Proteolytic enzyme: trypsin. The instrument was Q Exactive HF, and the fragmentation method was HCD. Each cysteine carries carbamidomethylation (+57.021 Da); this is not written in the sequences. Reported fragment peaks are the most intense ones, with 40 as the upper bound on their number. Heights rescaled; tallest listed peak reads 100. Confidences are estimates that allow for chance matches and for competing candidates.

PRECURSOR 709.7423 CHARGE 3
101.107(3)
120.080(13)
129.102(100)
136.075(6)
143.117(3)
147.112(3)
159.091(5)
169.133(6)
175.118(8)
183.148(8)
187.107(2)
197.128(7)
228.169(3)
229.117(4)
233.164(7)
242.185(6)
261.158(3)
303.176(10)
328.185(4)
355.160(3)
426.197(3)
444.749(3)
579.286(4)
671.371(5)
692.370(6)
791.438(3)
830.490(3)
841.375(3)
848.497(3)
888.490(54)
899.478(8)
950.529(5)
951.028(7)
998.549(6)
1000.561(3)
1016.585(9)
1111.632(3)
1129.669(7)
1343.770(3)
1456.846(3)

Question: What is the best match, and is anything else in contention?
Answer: KVADASVLDVLKPVIFEQR, 0.99

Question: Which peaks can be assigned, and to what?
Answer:
mz,ion
175.118,y1
303.176,y2
579.286,y4
692.370,y5
791.438,y6
888.490,y7
444.749,y7(2+)
1016.585,y8
1129.669,y9
1343.770,y11
1456.846,y12
950.529,y17(2+)
228.169,b2
671.371,b7
899.478,b9
998.549,b10
1111.632,b11
848.497,b16(2+)
101.107,a1
169.133,int PV-CO
187.107,int SV
197.128,int PV
229.117,int LD
233.164,int IF-CO
242.185,int LK
261.158,int IF
328.185,int VLD
120.080,imm(F)
951.028,y17(2+) M+1

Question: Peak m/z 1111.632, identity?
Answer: Peak m/z 1111.632 -> b11: the first 11 residues (KVADASVLDVL), charge 1+.

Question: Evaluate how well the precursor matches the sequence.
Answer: Theoretical m/z 709.7439; mass error -2.3 ppm.

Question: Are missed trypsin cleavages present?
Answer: Cleavage did not occur after K1; the total is 1.